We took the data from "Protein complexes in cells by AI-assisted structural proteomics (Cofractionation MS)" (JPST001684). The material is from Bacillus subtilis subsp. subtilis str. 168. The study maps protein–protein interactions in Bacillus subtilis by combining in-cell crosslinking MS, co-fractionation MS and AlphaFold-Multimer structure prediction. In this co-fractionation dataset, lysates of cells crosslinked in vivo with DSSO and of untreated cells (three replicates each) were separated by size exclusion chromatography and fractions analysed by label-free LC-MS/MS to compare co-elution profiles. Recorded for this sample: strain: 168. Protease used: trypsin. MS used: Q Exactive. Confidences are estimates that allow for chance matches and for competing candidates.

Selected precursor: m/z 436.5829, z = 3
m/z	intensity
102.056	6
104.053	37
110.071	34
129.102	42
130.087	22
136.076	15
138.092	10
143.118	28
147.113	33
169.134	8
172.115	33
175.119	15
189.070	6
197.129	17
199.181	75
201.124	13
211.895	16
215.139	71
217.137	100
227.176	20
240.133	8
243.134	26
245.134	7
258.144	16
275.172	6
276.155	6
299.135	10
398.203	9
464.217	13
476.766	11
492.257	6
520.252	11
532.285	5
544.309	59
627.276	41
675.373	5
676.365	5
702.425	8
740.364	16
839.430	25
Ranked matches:
#1 LLEIGTHPSNVK	probable
Molecular formula: C58H98N16O18 | Theoretical neutral mass: 1306.7245 Da | Precursor mass error: +1.8 ppm | Bonds covered: 5 of 11 | Observed mass: 1306.727 Da | Residues the ladder does not order: G5-H7, P8-V11
Peak assignments: y1 = 147.113 | y5 = 544.309 | y8 = 839.430 | y9²⁺ = 476.766 | b2 = 227.176 | y1-H2O = 129.102 | y1-NH3 = 130.087 | y10-H2O²⁺ = 532.285 | a2 = 199.181 | int PSN = 299.135 | int PSNV = 398.203 | E immonium = 102.056 | H immonium = 110.071